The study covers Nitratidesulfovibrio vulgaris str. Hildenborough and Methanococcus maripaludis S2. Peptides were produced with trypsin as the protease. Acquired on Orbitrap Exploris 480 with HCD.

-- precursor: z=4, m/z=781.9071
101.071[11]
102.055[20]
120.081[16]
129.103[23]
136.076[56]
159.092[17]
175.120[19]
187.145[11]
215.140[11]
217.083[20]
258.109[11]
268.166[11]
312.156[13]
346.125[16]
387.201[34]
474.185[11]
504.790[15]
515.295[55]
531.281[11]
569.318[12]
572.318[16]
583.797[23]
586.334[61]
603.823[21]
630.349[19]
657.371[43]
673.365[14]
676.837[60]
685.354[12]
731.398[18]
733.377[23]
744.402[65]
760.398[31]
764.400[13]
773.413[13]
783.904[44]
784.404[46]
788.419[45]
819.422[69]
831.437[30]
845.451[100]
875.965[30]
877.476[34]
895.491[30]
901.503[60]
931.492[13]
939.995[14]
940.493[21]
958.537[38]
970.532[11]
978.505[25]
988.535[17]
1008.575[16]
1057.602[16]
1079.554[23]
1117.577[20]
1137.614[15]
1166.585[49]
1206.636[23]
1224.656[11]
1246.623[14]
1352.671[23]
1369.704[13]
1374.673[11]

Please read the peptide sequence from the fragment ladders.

In neutral form, the 4+ precursor at m/z 781.9071 has a mass of 3123.599 Da.

y-ion series, C-terminus onward, starting at 19.018 (water plus a proton):
y1 175.120: +156.102 = R
y3 387.201: +212.081 = tentatively D + P, order unknown
y4 515.295: +128.094 = K
y5 572.318: +57.023 = G
y6 673.365: +101.047 = T
y7 760.398: +87.033 = S
y8 831.437: +71.039 = A
y9 978.505: +147.068 = F
y10 1079.554: +101.049 = T
y11 1166.585: +87.031 = S
y12 1352.671: +186.086 = W
What is left from the last y ion to MH+: 1771.94 = an unresolved gap

For the b series, read from the N-terminus and start from a proton (1.007):
b 531.281: +530.274 = an unresolved gap
b 630.349: +99.068 = V
b 731.398: +101.049 = T
b 788.419: +57.021 = G
b 901.503: +113.084 = L/I
b 988.535: +87.032 = S
b 1117.577: +129.042 = E
b 1246.623: +129.046 = E
b 1374.673: +128.050 = Q

b 1374.673 plus y 1352.671 differs from the neutral mass plus two protons by 398.27 = an unresolved gap

That gives {530.274}VTGLSEEQ{398.27}WSTFASTGK{212.081}R; these steps do not settle the rest. Any L could be I.

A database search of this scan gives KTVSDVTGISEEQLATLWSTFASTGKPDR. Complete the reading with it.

- KTVSD: calculated 530.270, observed 530.274
- LATL: calculated 398.253, observed 398.27
- PD: calculated 212.080, observed 212.081
Total: 3123.572 Da calculated, 3123.599 Da from the precursor.

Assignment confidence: 99%
Matched peaks:
175.120  y1
387.201  y3
515.295  y4
572.318  y5
673.365  y6
760.398  y7
831.437  y8
978.505  y9
1079.554  y10
1166.585  y11
583.797  y11²⁺
1352.671  y12
676.837  y12²⁺
733.377  y13²⁺
783.904  y14²⁺
819.422  y15²⁺
875.965  y16²⁺
939.995  y17²⁺
531.281  b5
630.349  b6
731.398  b7
788.419  b8
901.503  b9
988.535  b10
1117.577  b11
1246.623  b12
1374.673  b13
1369.704  b26²⁺
970.532  b10-H2O
187.145  int TL-CO
215.140  int TL
217.083  int SE
258.109  int EQ
346.125  int SEE
474.185  int SEEQ
101.071  Q immonium
102.055  E immonium
120.081  F immonium
159.092  W immonium
784.404  y14²⁺ iso1
940.493  y17²⁺ iso1
Probably mixed in: ETHVLTTIIESYITSAAPVGSR, 3+, precursor 782.42. Ions: y6 586.334, y7 657.371, y8 744.402, y9 845.451, b8 895.491, y10 958.537, b9 1008.575, b10 1137.614, b11 1224.656